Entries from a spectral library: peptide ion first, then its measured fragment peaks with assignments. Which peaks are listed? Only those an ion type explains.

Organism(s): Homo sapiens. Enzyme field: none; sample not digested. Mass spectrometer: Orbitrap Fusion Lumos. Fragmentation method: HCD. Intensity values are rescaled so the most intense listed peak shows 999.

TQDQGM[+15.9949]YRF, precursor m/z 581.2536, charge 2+
120.081 236 immonium F
136.076 455 immonium Y
166.086 151 y1
212.103 74 b2-H2O
230.114 417 b2
322.188 63 y2
345.140 111 b3
485.251 103 y3
521.724 97 y8-H2O^2+
625.309 179 y5-CH4SO
632.286 63 y4
689.308 375 y5
753.368 204 y6-CH4SO
800.339 63 y6-NH3
817.366 312 y6
868.395 659 y7-CH4SO
915.369 52 y7-NH3
932.394 999 y7
1043.428 69 y8-NH3
Est. probability: 99%

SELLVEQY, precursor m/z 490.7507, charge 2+
136.076 420 immonium Y
182.081 746 y1
185.165 60 int LV-CO
189.087 268 a2
199.181 62 int LL-CO
201.124 42 int VE-CO
213.160 82 int LV
217.082 617 b2
227.176 154 int LL
229.118 114 int VE
240.098 248 int EQ-H2O
243.134 40 int EL
258.108 110 int EQ
292.129 276 y2-H2O
293.113 463 y2-NH3
302.171 30 a3
310.140 132 y2
312.156 107 b3-H2O
326.244 61 int LLV
330.166 999 b3
342.204 44 int LVE
357.177 79 int VEQ
415.255 126 a4
421.171 55 y3-H2O
422.154 115 y3-NH3
425.239 103 b4-H2O
439.181 35 y3
443.250 489 b4
455.287 55 int ELLV
514.324 71 a5
524.308 78 b5-H2O
542.319 211 b5
653.351 35 b6-H2O
671.362 58 b6
Est. probability: 99%

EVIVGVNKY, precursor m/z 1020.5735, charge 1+
129.102 568 int VG-CO
157.097 127 int VG
185.164 150 int VI-CO
201.123 262 a2
213.160 148 int VI
214.118 109 int VN
229.118 999 b2
243.145 745 int NK
256.165 62 int VGV
270.181 194 int IVG
271.140 182 int GVN
310.176 389 y2
342.202 746 b3
369.249 122 int VIVG
370.209 208 int VGVN
413.277 95 a4
423.262 176 b4-H2O
424.219 622 y3
441.270 120 b4
470.298 199 a5
480.282 252 b5-H2O
498.293 734 b5
506.264 70 y4-NH3
523.287 124 y4
563.284 230 y5-NH3
580.310 699 y5
597.360 229 b6
662.351 181 y6-NH3
679.378 531 y6
792.462 211 y7
1002.566 193 p-H2O
1003.544 318 p-NH3
Est. probability: 99%

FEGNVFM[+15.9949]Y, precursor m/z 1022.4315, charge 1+
120.081 591 immonium F
249.124 452 a2
265.118 286 y2-CH4SO
271.140 547 int GNV
277.119 999 b2
283.105 459 int EGN-H2O
301.114 251 int EGN
329.117 776 y2
334.140 260 b3
394.177 236 int VFM[+15.9949]
400.183 320 int EGNV
412.188 540 y3-CH4SO
431.155 221 b4-NH3
448.183 856 b4
476.186 547 y3
519.257 748 a5
530.225 237 b5-NH3
547.252 612 b5
958.430 197 p-CH4SO
Est. probability: 99%

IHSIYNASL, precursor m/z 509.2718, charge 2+
110.071 93 immonium H
132.102 362 y1
136.076 999 immonium Y
201.123 94 y2-H2O
219.134 499 y2
251.150 265 b2
320.172 70 b3-H2O
338.182 159 b3
364.690 124 b6^2+
433.255 122 b4-H2O
451.265 107 b4
549.269 78 y5-H2O
614.329 185 b5
710.360 69 b6-H2O
728.372 466 b6
771.414 72 a7
781.401 117 b7-H2O
799.410 480 b7
868.434 143 b8-H2O
886.442 94 b8
Est. probability: 99%

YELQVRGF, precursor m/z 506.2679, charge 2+
120.081 258 immonium F
136.076 632 immonium Y
166.086 72 y1
242.149 44 int LQ
265.118 496 a2
293.113 369 b2
379.210 75 y3
406.197 64 b3
478.277 223 y4
589.309 58 y5-NH3
606.336 403 y5
702.394 27 y6-NH3
719.420 999 y6
830.450 76 y7-H2O
848.463 299 y7
Est. probability: 99%